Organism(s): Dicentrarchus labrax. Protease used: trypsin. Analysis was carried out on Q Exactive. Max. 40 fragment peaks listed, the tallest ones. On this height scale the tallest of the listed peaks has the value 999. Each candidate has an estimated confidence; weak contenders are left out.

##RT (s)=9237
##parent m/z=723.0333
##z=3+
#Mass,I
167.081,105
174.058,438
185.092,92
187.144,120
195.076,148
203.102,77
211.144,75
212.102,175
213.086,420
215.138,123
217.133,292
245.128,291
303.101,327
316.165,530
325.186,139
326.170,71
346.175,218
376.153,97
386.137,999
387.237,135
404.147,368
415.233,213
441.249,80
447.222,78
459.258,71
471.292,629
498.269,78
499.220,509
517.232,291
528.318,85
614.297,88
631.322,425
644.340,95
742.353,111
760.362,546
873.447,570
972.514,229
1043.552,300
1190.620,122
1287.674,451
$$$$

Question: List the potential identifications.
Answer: (+42.01)-METLYSIPFAVLEC(+57.02)PNIK
ID confidence: almost certain

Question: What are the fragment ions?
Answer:
174.058	b1
187.144	internal TL-CO
211.144	internal IP
212.102	internal PN
215.138	internal TL
217.133	internal PF-CO
245.128	internal PF
303.101	b2
316.165	y5++
325.186	internal PNI
376.153	a3
386.137	b3-H2O
404.147	b3
415.233	internal PFAV
471.292	y4
499.220	b4-H2O
517.232	b4
528.318	internal PFAVL
614.297	y5-NH3
631.322	y5
644.340	y11++
742.353	y6-H2O
760.362	y6
873.447	y7
972.514	y8
1043.552	y9
1190.620	y10
1287.674	y11

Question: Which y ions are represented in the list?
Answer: y4, y5, y6, y7, y8, y9, y10 and y11.

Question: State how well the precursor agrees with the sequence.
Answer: Calculated m/z 723.0320 implies an error of +1.8 ppm.